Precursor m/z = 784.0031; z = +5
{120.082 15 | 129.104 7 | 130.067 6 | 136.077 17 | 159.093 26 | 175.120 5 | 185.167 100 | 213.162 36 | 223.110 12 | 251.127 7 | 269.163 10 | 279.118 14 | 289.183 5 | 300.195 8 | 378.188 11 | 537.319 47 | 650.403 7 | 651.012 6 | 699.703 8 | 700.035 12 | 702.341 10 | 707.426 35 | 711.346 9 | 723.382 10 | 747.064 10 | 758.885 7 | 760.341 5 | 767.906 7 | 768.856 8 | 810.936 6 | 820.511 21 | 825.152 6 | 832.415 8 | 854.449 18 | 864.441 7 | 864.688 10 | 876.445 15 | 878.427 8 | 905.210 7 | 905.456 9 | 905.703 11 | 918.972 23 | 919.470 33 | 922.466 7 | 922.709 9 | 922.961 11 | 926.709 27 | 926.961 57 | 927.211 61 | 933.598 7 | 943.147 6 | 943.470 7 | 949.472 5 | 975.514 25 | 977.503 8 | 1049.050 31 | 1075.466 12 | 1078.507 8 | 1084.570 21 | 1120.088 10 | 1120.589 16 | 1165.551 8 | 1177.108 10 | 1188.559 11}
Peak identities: 175.120 y1 | 289.183 y4(2+) | 810.936 y14(2+) | 854.449 y15(2+) | 918.972 y16(2+) | 975.514 y17(2+) | 1049.050 y18(2+) | 699.703 y18(3+) | 1084.570 y19(2+) | 723.382 y19(3+) | 1120.088 y20(2+) | 747.064 y20(3+) | 1177.108 y21(2+) | 213.162 b2 | 300.195 b3 | 977.503 b9 | 185.167 a2 | 120.082 imm. F | 136.077 imm. Y | 159.093 imm. W | 700.035 y18(3+) 13C | 919.470 y16(2+) 13C | 1120.589 y20(2+) 13C
Peptide: VISYEEGKALAESWNAAFLESSAKENQTAVDVFRR
Assignment confidence: 90%
Modified residues: none | Error: +9.0 ppm | Share of listed intensity explained: 45% | Bonds covered: 13 of 34 | Protein: GTP-binding protein Rheb (RHEB, Q15382) | Location: 128-162 | Stretches of unproven order: V1-I2, Y4-A9, L10-W14, S22-D31, V32-R34

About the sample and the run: The specimen is from Homo sapiens. Sample details: extract: whole proteome; method: triplex SILAC (light/medium/heavy), basic reversed-phase fractionation, Q Exactive; silac mix: light lenalidomide 1 uM, medium lenalidomide 10 uM, heavy DMSO; fraction: 03. enzyme=trypsin. Which fragmentation method? HCD.